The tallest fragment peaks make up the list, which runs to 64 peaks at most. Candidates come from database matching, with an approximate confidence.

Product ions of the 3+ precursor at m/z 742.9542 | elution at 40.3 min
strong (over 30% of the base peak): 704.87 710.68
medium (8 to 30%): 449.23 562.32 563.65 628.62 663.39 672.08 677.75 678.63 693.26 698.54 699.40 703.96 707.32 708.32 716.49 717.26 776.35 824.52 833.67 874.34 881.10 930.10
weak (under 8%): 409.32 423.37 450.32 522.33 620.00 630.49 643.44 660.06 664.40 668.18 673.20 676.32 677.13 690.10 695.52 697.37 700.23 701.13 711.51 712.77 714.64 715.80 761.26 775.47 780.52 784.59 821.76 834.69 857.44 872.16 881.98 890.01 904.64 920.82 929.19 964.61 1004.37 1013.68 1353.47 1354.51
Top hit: NSADDEELT[+79.9663]NDS[+79.9663]LTLSQSK 90%
Modified residues: phosphorylation on T9 and phosphorylation on S12; Calculated monoisotopic mass: 2225.8614 Da; Mass error: -9.3 ppm; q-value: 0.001; From protein: PHD finger protein 14 (PHF14, O94880); Taxon: Homo sapiens; Neutral mass: 2225.841 Da
Explained peaks: {"y4": 449.23, "y5": 562.32, "y6": 663.39, "y7": 776.35, "b7": 761.26, "b8": 874.34, "b14 2+": 833.67, "b15 2+": 890.01, "y8-H3PO4 2+": 423.37, "y11-H3PO4 2+": 628.62, "y17-H3PO4 2+": 964.61, "b14-H2O 2+": 824.52, "b15-H2O 2+": 881.10, "p-H3PO4 3+": 710.68, "y4 13C": 450.32, "y6 13C": 664.40}

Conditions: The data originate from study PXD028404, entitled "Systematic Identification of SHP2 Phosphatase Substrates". Sample: Homo sapiens. The protease used was trypsin. Measured on LTQ Orbitrap Velos (CID). Fragment tolerance: 0.5 m/z.